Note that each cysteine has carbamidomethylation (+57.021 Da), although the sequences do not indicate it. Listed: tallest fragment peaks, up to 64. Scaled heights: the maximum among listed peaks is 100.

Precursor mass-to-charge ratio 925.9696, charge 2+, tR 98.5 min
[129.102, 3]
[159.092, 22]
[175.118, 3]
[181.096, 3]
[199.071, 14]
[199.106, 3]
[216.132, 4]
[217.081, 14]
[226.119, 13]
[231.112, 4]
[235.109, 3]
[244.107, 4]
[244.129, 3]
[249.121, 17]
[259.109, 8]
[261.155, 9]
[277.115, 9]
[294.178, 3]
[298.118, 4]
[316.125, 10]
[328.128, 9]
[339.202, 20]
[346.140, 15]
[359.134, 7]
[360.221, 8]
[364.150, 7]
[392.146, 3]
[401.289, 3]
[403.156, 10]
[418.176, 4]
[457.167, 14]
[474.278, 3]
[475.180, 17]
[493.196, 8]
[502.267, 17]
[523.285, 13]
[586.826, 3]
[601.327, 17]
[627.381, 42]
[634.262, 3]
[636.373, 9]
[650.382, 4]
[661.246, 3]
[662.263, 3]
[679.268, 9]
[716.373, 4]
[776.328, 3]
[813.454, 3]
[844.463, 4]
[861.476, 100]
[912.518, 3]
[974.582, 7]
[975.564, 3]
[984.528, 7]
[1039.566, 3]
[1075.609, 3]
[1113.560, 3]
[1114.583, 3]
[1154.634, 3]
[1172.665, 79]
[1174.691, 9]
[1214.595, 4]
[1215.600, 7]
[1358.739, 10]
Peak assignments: 861.476 -> y7; 1172.665 -> y10; 159.092 -> immonium W; 339.202 -> internal-IPQ; 475.180 -> b4-H2O; 249.121 -> a2; 502.267 -> internal-PQLY; 346.140 -> b3-H2O; 199.071 -> internal-SE-H2O; 217.081 -> internal-SE; 523.285 -> y4; 226.119 -> internal-PQ; 316.125 -> internal-EW; 1358.739 -> y11; 403.156 -> internal-SEW; 277.115 -> b2; 261.155 -> y2; 636.373 -> y5; 679.268 -> b5; 493.196 -> b4; 259.109 -> b2-H2O; 360.221 -> y3; 364.150 -> b3; 974.582 -> y8; 650.382 -> internal-PTIPQL; 844.463 -> y7-NH3; 298.118 -> internal-EW-H2O; 586.826 -> y10^2+; 199.106 -> internal-PT; 1075.609 -> y9; 1154.634 -> y10-H2O; 129.102 -> y1-H2O; 181.096 -> internal-PT-H2O; 776.328 -> b6; 244.129 -> y2-NH3
Proposed sequence: EFSEWPTIPQLYVNK [firm]
PTMs: none; Molecular formula: C88H127N19O25; Monoisotopic mass: 1849.9251 Da; Precursor mass error: -0.2 ppm; Share of listed intensity explained: 73%; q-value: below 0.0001; Residues the ladder does not order: E1-F2, P9-Q10, N14-K15

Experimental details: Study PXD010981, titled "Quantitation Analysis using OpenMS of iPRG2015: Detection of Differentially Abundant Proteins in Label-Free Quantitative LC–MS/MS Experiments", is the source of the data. Source species: Saccharomyces cerevisiae. Benchmark study testing how statistical analysis affects the detection of differentially abundant proteins in label-free LC-MS/MS. Four samples with a constant yeast tryptic digest background were spiked with six proteins at different known amounts, and each sample was analysed in three acquisitions. This project holds the OpenMS analysis exported to mzTab. The proteins had been digested by trypsin. Measured on Q Exactive (HCD).